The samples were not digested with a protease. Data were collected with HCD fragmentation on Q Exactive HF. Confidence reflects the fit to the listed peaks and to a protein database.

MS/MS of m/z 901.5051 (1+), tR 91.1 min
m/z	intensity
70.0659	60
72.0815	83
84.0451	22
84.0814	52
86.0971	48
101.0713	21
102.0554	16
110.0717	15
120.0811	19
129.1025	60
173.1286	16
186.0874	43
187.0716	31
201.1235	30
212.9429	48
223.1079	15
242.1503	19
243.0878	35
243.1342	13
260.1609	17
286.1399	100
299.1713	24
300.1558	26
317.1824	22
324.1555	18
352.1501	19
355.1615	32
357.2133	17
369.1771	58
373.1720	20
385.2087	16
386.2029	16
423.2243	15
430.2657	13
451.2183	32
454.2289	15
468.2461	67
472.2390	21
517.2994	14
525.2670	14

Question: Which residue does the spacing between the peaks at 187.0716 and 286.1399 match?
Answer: They sit 99.0683 apart, and that matches valine (V) (residue mass 99.0684).

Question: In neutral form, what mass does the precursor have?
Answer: Using (m/z − 1.00728) × 1, the mass is 900.498 Da.

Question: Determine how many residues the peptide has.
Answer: Its length is 9 residues.

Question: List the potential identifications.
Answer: GEVVSIGQL (confidence 99%)

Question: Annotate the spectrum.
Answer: y2 (260.1609), y3 (317.1824), y4 (430.2657), y5 (517.2994), b2 (187.0716), b3 (286.1399), b4 (385.2087), b5 (472.2390), y2-H2O (242.1503), y3-H2O (299.1713), b5-H2O (454.2289), a4 (357.2133), int SIGQ (386.2029), imm(V) (72.0815), imm(E-H2O) (84.0451), imm(L/I) (86.0971), imm(Q) (101.0713), imm(E) (102.0554)

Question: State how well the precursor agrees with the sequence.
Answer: The theoretical value, m/z 901.4989, yields a relative error of +6.9 ppm.

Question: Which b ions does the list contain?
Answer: b2, b3, b4 and b5.